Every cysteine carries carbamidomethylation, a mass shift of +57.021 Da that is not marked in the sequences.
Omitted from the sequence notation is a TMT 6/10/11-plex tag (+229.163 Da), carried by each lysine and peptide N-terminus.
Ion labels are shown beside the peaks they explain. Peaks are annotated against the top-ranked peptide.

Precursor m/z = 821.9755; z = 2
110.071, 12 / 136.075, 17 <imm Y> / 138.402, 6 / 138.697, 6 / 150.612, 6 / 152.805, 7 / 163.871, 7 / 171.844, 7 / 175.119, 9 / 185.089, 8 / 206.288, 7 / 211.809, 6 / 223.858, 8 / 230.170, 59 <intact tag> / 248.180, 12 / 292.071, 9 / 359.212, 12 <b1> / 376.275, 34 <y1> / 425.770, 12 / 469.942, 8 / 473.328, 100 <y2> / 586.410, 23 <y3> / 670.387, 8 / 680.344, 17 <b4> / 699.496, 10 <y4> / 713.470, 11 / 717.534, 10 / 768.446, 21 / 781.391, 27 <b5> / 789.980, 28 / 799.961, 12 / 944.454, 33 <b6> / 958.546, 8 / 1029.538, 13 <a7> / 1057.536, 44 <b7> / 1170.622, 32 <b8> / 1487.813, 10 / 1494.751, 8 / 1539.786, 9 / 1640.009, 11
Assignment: ETGYTYILPK
ID confidence: almost certain
Other contenders: none in contention
PTMs: only the fixed ones | Precursor mass error: -1.2 ppm | Explained intensity: 61% | Protein: MPN domain-containing protein (PRPF8, A0ABI8AJX8) | Taxon: Felis catus | Order not fixed by the main ion series: T2-Y4

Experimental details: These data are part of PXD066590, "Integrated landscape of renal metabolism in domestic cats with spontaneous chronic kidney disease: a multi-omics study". Species: Felis catus. Experimental condition: material: kidney cortex. Protein cleavage by trypsin. Instrument for these spectra: Orbitrap Fusion Lumos.